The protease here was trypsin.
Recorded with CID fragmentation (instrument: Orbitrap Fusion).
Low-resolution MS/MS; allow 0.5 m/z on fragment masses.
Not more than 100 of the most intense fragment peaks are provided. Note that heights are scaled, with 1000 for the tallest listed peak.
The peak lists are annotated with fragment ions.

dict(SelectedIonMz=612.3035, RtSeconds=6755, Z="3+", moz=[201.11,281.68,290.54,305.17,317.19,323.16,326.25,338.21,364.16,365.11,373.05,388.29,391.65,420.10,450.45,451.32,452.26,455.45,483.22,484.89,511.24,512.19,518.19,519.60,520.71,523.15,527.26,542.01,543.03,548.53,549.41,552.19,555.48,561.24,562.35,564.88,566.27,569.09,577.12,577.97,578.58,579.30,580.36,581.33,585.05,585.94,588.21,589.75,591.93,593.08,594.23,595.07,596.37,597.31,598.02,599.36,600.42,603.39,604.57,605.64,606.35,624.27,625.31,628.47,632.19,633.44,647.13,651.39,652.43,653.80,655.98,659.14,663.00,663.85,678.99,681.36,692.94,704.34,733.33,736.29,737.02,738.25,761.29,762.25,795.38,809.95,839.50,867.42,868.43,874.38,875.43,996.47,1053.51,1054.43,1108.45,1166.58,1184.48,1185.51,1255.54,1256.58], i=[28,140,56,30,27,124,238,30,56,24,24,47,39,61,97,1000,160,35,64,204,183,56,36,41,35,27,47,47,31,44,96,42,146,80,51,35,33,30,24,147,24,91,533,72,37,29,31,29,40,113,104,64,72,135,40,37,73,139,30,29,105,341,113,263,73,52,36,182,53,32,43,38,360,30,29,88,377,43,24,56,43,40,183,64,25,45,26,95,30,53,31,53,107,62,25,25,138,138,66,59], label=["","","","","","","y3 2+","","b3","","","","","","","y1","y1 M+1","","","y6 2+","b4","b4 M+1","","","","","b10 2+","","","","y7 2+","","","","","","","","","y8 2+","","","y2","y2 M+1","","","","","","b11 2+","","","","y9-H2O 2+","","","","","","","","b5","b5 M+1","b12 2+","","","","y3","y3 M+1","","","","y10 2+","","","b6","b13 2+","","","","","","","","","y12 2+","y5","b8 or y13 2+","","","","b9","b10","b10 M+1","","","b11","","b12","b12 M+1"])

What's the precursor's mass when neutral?
1833.889 Da. Working: subtract the proton mass 1.00728 from the m/z, then multiply by 3.

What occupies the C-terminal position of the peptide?
Lysine, symbol K.

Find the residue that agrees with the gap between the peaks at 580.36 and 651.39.
The step is 71.03; alanine (A) has residue mass 71.04 and matches it.

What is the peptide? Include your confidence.
TDFFIGGEEGMAEK[TMTpro] 99%